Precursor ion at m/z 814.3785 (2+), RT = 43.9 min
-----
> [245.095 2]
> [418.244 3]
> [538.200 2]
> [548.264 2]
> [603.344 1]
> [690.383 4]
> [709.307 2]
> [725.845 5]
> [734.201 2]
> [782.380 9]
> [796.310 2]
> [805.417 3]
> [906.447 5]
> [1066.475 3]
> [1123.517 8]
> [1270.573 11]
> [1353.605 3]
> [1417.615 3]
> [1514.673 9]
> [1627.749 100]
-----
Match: LPM[Oxidation]FGC[Carbamidomethyl]TDSSQ[Deamidated]VLR
Match confidence: 95%
Could also be: -
Modified residues: oxidation on M3, carbamidomethylation on C6 and deamidation on Q11; Formula: C68H110N18O24S2; Calculated monoisotopic mass: 1626.7382 Da; Mass error: +2.6 ppm; Backbone bonds with an ion: 9 of 13; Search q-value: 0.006; Observed mass: 1626.742 Da; Residues whose order the peaks leave open: S10-R14
Fragment ions: 1627.749 -> prec; 1270.573 -> y11; 782.380 -> prec-CH4SO^2; 1514.673 -> y13; 1123.517 -> y10; 906.447 -> y8; 690.383 -> y6; 1353.605 -> y12-CH4SO; 805.417 -> y7; 1066.475 -> y9; 1417.615 -> y12; 709.307 -> y12^2; 603.344 -> y5

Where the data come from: Sample conditions: organism: Physcomitrella patens. Proteins were digested with trypsin. For these measurements the instrument was TripleTOF 5600.